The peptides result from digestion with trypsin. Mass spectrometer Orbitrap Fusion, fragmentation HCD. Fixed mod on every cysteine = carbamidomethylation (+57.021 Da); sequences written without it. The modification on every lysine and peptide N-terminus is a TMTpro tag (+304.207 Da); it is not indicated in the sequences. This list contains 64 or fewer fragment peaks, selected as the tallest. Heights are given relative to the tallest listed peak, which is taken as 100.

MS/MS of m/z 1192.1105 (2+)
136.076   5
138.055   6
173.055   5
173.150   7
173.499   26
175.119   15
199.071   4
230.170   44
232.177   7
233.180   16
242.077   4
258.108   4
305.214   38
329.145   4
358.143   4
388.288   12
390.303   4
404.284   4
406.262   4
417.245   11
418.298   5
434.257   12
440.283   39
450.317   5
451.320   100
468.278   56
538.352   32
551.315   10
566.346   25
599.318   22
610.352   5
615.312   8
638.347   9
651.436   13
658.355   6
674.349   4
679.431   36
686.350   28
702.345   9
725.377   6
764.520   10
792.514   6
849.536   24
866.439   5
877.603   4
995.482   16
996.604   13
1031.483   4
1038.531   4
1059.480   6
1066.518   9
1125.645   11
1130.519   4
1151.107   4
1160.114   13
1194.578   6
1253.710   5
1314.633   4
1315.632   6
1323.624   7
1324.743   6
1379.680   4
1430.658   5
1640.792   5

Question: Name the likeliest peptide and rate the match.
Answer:
* YMSPM[+15.9949]EAQEFGILDK, 0.95

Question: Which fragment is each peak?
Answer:
| m/z | ion |
|---|---|
| 136.076 | imm. Y |
| 258.108 | int QE |
| 305.214 | tag ion |
| 329.145 | int EAQ |
| 440.283 | a1 |
| 451.320 | y1 |
| 468.278 | b1 |
| 566.346 | y2 |
| 599.318 | b2 |
| 658.355 | a3 |
| 679.431 | y3 |
| 686.350 | b3 |
| 792.514 | y4 |
| 849.536 | y5 |
| 866.439 | b5-64 |
| 995.482 | b6-64 |
| 996.604 | y6 |
| 1031.483 | a6 |
| 1059.480 | b6 |
| 1066.518 | b7-64 |
| 1125.645 | y7 |
| 1130.519 | b7 |
| 1160.114 | precursor-64(2+) |
| 1194.578 | b8-64 |
| 1253.710 | y8 |
| 1323.624 | b9-64 |
| 1324.743 | y9 |
| 1640.792 | b12-64 |

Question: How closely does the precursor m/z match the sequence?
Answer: Computed m/z 1192.1121, giving -1.3 ppm error.